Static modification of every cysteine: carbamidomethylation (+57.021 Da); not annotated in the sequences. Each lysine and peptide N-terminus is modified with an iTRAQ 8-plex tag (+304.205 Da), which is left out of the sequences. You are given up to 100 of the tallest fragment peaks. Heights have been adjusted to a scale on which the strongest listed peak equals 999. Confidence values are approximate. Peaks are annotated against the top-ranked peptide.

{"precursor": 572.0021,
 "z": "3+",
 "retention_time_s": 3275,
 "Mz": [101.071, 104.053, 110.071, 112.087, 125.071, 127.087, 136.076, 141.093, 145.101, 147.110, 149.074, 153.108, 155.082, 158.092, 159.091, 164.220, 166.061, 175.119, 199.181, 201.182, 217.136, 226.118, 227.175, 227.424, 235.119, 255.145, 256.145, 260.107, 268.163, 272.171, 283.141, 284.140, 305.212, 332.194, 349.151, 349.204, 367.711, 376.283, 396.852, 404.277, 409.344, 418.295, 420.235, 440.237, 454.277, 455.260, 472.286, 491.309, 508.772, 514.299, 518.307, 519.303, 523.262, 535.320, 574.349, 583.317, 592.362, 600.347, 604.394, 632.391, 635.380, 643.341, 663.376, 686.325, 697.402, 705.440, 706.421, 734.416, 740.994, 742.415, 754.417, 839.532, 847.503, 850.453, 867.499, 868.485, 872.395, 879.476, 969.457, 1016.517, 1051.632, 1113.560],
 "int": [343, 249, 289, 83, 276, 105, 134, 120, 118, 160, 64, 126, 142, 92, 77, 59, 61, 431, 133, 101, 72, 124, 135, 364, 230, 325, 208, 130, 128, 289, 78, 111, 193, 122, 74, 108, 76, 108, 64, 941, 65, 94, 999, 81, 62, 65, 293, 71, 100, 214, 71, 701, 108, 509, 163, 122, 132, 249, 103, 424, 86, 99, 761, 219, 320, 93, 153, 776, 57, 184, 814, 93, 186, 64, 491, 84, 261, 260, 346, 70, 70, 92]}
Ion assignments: y1 +R = 175.119; y2 +P = 272.171; y4 +SL = 472.286; y5 +Q = 600.347; y6 +P = 697.402; y6^2 = 349.204; y7 +G = 754.417; y8 +L = 867.499; y10 +AL = 1051.632; b1 +V = 404.277; b2 +M = 535.320; b3 +Q = 663.376; b4 +A = 734.416; b5 +L = 847.503; y1-NH3 = 158.092; y2-NH3 = 255.145; y4-H2O = 454.277; y4-NH3 = 455.260; y5-NH3 = 583.317; a1 = 376.283; a3 = 635.380; a4 = 706.421; GP-CO internal = 127.087; GP internal = 155.082; LL-CO internal = 199.181; PQ internal = 226.118; LL internal = 227.175; MQ internal = 260.107; LGP internal = 268.163; GPQ internal = 283.141; Q immonium = 101.071; M immonium = 104.053; R-NH3 immonium = 112.087; cleaved tag = 305.212
Match: VMQALLGPQSLPR, very high, 99%
Modified residues: only the fixed ones | Molecular formula: C69[13C]7H132N21[15N]O20S | Monoisotopic mass: 1712.9914 Da | Precursor mass error: -4.0 ppm | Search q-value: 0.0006 | Residues the ladder does not order: S10-L11
Apparently also in the isolation window: LSSLIIIMPHHVEPLER (4+), giving y4 = 514.299; b3 = 592.362; y5 = 643.341; b4 = 705.440

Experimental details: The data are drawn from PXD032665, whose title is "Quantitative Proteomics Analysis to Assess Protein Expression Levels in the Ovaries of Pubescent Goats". Species sampled: Capra hircus. Experimental condition: strain: Anhui white goat; material: ovary; itraq mix: prepubertal and pubertal ovaries. The proteins were cleaved with trypsin. Note that the instrument was Q Exactive HF.